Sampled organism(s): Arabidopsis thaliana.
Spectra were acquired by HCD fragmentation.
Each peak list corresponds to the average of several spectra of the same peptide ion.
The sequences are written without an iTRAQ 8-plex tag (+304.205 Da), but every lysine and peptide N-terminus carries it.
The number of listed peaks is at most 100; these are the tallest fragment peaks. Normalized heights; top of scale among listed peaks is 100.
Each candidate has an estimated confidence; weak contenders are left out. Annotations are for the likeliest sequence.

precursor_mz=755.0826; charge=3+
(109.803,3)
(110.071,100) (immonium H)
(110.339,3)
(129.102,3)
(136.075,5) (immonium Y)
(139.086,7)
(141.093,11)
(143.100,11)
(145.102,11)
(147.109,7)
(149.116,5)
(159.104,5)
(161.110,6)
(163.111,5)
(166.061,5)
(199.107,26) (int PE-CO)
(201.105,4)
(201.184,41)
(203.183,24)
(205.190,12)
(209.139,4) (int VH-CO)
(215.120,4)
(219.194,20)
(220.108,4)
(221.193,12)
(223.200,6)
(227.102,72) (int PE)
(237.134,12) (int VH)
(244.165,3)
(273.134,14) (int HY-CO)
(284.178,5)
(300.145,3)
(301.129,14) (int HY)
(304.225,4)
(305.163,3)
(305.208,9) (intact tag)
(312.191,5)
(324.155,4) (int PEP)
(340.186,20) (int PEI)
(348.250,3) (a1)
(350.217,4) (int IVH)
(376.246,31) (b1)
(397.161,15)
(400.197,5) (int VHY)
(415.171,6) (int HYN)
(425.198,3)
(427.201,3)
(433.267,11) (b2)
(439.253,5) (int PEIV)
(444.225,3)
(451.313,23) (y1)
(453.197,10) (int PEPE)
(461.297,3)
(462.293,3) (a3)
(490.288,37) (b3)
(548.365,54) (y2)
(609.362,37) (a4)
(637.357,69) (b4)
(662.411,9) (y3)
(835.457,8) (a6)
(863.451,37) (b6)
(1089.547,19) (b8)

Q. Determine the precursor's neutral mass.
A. A neutral mass of 2262.226 Da follows from (m/z − 1.00728) × 3.

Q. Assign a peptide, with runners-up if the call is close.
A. AGGFPEPEIVHYNPK
Estimated probability: 0.99